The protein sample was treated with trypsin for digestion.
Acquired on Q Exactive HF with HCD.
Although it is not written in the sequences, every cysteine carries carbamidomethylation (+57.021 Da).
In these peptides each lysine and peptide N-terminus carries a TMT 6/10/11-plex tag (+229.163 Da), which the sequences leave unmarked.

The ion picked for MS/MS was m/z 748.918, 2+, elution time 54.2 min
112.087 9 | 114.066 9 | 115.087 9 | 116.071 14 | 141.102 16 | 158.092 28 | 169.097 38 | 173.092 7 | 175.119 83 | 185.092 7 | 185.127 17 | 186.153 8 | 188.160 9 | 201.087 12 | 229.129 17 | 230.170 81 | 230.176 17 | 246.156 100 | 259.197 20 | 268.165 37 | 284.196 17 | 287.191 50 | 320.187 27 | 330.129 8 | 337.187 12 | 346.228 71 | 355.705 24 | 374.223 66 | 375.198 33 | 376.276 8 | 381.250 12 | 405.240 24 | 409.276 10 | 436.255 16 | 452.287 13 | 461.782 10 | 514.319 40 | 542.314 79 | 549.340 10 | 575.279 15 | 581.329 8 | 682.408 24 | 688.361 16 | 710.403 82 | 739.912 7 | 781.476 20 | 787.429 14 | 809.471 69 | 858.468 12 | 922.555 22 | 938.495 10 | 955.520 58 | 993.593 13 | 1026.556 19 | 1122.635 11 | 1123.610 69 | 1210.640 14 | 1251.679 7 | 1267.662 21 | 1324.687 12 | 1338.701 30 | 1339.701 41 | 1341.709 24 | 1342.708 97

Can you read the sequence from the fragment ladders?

With m/z 748.918 and charge 2+, the precursor has a neutral mass of 1495.821 Da.

The y series goes from the C-terminus, and its starting value is water plus a proton (19.018):
y1 175.119: +156.101 = R
y2 246.156: +71.037 = A
y3 375.198: +129.042 = E
y5 575.279: +200.081 = perhaps A + E (order unknown)
y6 688.361: +113.082 = L/I
y7 787.429: +99.068 = V
y8 858.468: +71.039 = A
y9 955.520: +97.052 = P
y10 1026.556: +71.036 = A
y11 1123.610: +97.054 = P
y12 1210.640: +87.030 = S
From the last y ion up to MH+: 286.19 = G with the terminal +229.16

b-ion ladder, read starting at the N-terminus, from a single proton (1.007):
b1 287.191: +286.184 = G with the terminal +229.16
b2 374.223: +87.032 = S
b4 542.314: +168.091 = perhaps A + P (order unknown)
b6 710.403: +168.089 = perhaps A + P (order unknown)
b7 809.471: +99.068 = V
b8 922.555: +113.084 = L/I
b9 993.593: +71.038 = A
b10 1122.635: +129.042 = E
b11 1251.679: +129.044 = E
Gap between the last b ion and the whole peptide (MH+, less water): 227.14 = perhaps A + R, or L/I + N, or Q + V (order unknown)

With a calculated mass of 1495.820 Da, GSPAPAVLAEEAR is the matched peptide. These steps cannot tell L from I.

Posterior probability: 0.99
Fragment ions:
| m/z | ion |
|---|---|
| 175.119 | y1 |
| 246.156 | y2 |
| 375.198 | y3 |
| 575.279 | y5 |
| 688.361 | y6 |
| 787.429 | y7 |
| 858.468 | y8 |
| 955.520 | y9 |
| 1026.556 | y10 |
| 1123.610 | y11 |
| 1210.640 | y12 |
| 287.191 | b1 |
| 374.223 | b2 |
| 542.314 | b4 |
| 710.403 | b6 |
| 809.471 | b7 |
| 922.555 | b8 |
| 993.593 | b9 |
| 1122.635 | b10 |
| 1251.679 | b11 |
| 158.092 | y1-NH3 |
| 229.129 | y2-NH3 |
| 938.495 | y9-NH3 |
| 259.197 | a1 |
| 346.228 | a2 |
| 514.319 | a4 |
| 682.408 | a6 |
| 781.476 | a7 |
| 739.912 | prec-H2O++ |
| 141.102 | internal PA-CO |
| 169.097 | internal PA |
| 173.092 | internal AE-CO |
| 185.092 | internal SP |
| 185.127 | internal LA |
| 201.087 | internal AE |
| 268.165 | internal PAV |
| 284.196 | internal AVL |
| 330.129 | internal AEE |
| 337.187 | internal PAPA |
| 381.250 | internal PAVL |
| 436.255 | internal PAPAV |
| 452.287 | internal PAVLA |
| 549.340 | internal PAPAVL |
| 581.329 | internal PAVLAE |
| 112.087 | imm(R-NH3) |
| 230.170 | whole tag |